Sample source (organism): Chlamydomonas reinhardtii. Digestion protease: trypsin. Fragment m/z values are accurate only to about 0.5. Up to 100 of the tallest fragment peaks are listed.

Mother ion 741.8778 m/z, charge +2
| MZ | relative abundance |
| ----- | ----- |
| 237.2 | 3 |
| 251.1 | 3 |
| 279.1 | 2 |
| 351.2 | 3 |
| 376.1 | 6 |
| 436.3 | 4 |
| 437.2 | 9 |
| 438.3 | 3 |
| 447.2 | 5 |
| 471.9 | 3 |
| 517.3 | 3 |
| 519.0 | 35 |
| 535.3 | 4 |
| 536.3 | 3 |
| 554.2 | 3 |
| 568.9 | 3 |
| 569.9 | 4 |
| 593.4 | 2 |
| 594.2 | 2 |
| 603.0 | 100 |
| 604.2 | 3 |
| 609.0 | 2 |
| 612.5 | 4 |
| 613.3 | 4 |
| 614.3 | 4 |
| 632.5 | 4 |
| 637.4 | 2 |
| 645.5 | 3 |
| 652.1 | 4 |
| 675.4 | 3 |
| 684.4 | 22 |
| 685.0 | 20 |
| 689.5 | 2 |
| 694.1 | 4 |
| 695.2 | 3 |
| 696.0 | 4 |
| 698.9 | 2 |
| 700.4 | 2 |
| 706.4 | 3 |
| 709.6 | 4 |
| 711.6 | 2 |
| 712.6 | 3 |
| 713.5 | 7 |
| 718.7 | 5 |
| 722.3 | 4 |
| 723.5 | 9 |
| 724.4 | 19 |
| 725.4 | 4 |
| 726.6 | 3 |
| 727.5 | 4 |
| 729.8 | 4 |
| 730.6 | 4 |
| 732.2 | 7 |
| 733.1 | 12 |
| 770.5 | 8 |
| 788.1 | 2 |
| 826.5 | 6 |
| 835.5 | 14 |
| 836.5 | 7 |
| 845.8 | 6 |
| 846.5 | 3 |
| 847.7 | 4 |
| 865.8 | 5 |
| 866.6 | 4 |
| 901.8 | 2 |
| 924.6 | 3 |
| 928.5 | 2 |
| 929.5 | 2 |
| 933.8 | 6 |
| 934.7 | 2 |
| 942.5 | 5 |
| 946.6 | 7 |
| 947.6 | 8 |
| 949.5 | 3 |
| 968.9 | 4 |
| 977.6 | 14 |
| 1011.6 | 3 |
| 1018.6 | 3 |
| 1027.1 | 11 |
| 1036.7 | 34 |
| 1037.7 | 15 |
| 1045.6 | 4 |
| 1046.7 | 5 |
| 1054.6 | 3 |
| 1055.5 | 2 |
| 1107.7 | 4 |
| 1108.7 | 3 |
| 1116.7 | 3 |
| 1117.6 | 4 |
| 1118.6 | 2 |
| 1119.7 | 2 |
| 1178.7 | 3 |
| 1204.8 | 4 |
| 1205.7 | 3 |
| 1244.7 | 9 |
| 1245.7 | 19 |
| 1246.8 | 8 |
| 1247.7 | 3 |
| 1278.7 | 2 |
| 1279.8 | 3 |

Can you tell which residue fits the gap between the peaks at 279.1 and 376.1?
With a residue mass of 97.1, proline (P) matches the gap of 97.0.

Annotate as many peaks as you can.
612.5: y6 | 727.5: y7 | 826.5: y8 | 1036.7: y10 | 519.0: y10(2+) | 1107.7: y11 | 1204.8: y12 | 603.0: y12(2+) | 684.4: y13(2+) | 279.1: b2 | 376.1: b3 | 447.2: b4 | 1178.7: b11 | 1018.6: y10-H2O | 251.1: a2 | 733.1: prec-H2O(2+) | 1037.7: y10 13C | 1108.7: y11 13C | 1205.7: y12 13C

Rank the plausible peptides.
DYPAPIVDHAVASK 0.99

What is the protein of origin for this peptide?
Uncharacterized protein (CHLRE_06g278251v5, A8J8W0), residues 467 to 480.

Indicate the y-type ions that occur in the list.
y6, y7, y8, y10, y11, y12 and y13.

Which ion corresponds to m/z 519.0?
The ion y10(2+) gives the peak at m/z 519.0; it corresponds to the last 10 residues (PIVDHAVASK), charge 2+.

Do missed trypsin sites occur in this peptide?
Zero missed sites.